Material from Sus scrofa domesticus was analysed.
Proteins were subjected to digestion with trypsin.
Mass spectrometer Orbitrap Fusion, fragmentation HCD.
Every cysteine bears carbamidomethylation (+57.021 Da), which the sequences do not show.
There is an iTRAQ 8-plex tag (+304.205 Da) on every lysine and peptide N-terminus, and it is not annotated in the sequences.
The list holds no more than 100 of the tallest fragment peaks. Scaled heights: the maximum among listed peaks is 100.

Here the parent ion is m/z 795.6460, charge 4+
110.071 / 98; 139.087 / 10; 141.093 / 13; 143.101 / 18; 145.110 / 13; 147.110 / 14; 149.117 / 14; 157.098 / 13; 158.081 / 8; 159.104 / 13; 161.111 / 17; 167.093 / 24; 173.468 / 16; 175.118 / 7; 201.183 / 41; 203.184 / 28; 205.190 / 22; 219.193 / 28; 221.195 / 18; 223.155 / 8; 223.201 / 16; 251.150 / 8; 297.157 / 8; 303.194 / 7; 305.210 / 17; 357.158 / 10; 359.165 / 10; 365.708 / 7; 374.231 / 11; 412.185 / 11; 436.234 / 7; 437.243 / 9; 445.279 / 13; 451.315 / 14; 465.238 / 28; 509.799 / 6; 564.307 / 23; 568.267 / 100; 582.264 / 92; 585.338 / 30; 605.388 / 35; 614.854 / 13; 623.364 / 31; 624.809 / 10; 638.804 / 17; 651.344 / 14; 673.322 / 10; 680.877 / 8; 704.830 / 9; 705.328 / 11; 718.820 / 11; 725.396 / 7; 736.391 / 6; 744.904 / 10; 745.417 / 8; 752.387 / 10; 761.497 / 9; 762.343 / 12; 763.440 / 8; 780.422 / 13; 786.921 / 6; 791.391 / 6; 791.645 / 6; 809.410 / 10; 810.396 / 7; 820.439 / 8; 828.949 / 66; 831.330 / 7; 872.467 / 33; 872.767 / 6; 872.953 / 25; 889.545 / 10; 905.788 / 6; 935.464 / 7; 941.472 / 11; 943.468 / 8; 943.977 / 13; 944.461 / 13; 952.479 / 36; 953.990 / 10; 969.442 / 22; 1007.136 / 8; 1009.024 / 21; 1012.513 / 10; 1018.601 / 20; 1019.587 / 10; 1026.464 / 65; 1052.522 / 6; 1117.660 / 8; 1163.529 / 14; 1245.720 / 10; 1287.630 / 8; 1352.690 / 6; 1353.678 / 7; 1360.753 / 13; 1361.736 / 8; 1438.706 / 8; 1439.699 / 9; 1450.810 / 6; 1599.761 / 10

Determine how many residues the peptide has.
The peptide is 23 residues long.

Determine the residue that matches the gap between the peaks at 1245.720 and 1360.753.
The two peaks differ by 115.033; this matches aspartate (D), residue mass 115.027.

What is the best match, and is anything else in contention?
CVSTGCGHICSPAQDQVEQRPGK [almost certain]

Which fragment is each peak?
imm. H (110.071); int(HI-28) (223.155); int(HI) (251.150); int(PAQ) (297.157); y3^2 (303.194); whole tag (305.210); int(PAQD) (412.185); a1 (437.243); y5^2 (445.279); y1 (451.315); b1 (465.238); y6^2 (509.799); b2 (564.307); b8^2 (582.264); y3 (605.388); y8-17^2 (614.854); y8^2 (623.364); b9^2 (638.804); b3 (651.344); y9^2 (680.877); b10^2 (718.820); y10-17^2 (736.391); y10^2 (744.904); b4 (752.387); y4 (761.497); b11^2 (762.343); y11^2 (780.422); parent-17^4 (791.391); parent-17^4 iso1 (791.645); b5 (809.410); y12-17^2 (820.439); y12^2 (828.949); y13^2 (872.467); y21^3 (872.767); y5 (889.545); y22^3 (905.788); y14-18^2 (943.468); y14-17^2 (943.977); y14^2 (952.479); b6 (969.442); y15^2 (1009.024); y6 (1018.601); b7 (1026.464); y7 (1117.660); b8 (1163.529); y8 (1245.720); y9 (1360.753)

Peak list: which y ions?
y1, y3, y4, y5, y6, y7, y8, y9, y10, y11, y12, y13, y14, y15, y21 and y22.

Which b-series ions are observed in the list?
b1, b2, b3, b4, b5, b6, b7, b8, b9, b10 and b11.